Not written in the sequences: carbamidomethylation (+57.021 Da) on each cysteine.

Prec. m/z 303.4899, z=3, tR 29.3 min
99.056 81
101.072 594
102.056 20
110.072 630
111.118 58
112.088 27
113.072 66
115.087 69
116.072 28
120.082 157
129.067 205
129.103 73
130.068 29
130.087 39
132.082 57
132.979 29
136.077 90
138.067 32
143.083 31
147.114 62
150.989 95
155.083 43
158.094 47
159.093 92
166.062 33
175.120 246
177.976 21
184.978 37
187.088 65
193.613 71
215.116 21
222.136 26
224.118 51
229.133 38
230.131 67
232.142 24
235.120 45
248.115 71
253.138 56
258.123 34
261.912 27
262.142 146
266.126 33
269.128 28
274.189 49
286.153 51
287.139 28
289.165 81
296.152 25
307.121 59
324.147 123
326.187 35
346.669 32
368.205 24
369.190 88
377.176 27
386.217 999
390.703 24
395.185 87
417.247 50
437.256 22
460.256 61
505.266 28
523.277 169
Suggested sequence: GAAWHPGGR, probability 0.99
Modified residues: none | Theoretical neutral mass: 907.4413 Da | Bonds covered: 6 of 8 | Protein match: Lissencephaly-1 homolog (A0A8R2QT64)
Fragment assignments:
99.056 81 "n/a"
101.072 594 "a2"
102.056 20 "n/a"
110.072 630 "imm H"
111.118 58 "n/a"
112.088 27 "imm R-NH3"
113.072 66 "n/a"
115.087 69 "internal-AA-CO"
116.072 28 "n/a"
120.082 157 "n/a"
129.067 205 "b2"
129.103 73 "n/a"
130.068 29 "n/a"
130.087 39 "n/a"
132.082 57 "n/a"
132.979 29 "n/a"
136.077 90 "n/a"
138.067 32 "n/a"
143.083 31 "internal-AA"
147.114 62 "n/a"
150.989 95 "n/a"
155.083 43 "internal-PG"
158.094 47 "y1-NH3"
159.093 92 "imm W"
166.062 33 "n/a"
175.120 246 "y1"
177.976 21 "n/a"
184.978 37 "n/a"
187.088 65 "n/a"
193.613 71 "y4++"
215.116 21 "y2-NH3"
222.136 26 "n/a"
224.118 51 "n/a"
229.133 38 "n/a"
230.131 67 "internal-AW-CO"
232.142 24 "y2"
235.120 45 "internal-HP"
248.115 71 "n/a"
253.138 56 "n/a"
258.123 34 "internal-AW"
261.912 27 "n/a"
262.142 146 "y5++"
266.126 33 "n/a"
269.128 28 "n/a"
274.189 49 "n/a"
286.153 51 "n/a"
287.139 28 "n/a"
289.165 81 "y3"
296.152 25 "internal-WH-CO"
307.121 59 "n/a"
324.147 123 "internal-WH"
326.187 35 "n/a"
346.669 32 "y6-NH3++"
368.205 24 "y4-H2O"
369.190 88 "y4-NH3"
377.176 27 "n/a"
386.217 999 "y4"
390.703 24 "y7++"
395.185 87 "internal-AWH"
417.247 50 "n/a"
437.256 22 "n/a"
460.256 61 "n/a"
505.266 28 "n/a"
523.277 169 "y5"

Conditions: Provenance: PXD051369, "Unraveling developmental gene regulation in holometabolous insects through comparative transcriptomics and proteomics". The sample material stems from Bombyx mori. Protease: trypsin. Spectra were acquired by HCD fragmentation; the instrument was Orbitrap Exploris 480.